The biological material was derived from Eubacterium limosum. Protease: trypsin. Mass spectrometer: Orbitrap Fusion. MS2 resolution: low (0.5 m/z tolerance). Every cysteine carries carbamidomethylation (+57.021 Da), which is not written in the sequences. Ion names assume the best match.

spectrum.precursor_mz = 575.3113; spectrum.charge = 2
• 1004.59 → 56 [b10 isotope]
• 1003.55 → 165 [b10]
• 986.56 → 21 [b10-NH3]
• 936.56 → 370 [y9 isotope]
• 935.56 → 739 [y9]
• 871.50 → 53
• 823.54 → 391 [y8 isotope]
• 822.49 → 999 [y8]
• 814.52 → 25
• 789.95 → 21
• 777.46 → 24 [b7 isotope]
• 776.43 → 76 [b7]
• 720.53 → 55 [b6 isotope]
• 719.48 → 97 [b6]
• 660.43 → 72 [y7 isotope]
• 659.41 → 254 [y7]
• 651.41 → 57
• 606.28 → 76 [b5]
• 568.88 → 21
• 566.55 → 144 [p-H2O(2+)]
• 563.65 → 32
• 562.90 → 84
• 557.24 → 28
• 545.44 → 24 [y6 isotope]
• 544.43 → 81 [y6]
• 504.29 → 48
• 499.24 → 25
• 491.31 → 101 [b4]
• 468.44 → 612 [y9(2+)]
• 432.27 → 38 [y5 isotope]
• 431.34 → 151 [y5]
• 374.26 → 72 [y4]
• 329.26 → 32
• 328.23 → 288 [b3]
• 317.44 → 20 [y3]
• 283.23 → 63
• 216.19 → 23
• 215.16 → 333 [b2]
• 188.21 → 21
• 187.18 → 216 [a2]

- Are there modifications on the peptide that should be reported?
  No, there is none to report.

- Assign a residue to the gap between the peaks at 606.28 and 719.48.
  Taking the difference yields 113.20, in agreement with leucine or isoleucine (L/I), residue mass 113.08.

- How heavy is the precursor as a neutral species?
  1148.608 Da, where the mass equals 2 times (m/z − 1.00728).

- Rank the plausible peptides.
  DVIYDIGGGIK
How sure: 99%

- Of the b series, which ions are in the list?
  b2, b3, b4, b5, b6, b7 and b10.

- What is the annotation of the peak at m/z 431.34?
  The annotation at m/z 431.34 is y5, which stands for the last 5 residues (GGGIK), charge 1+.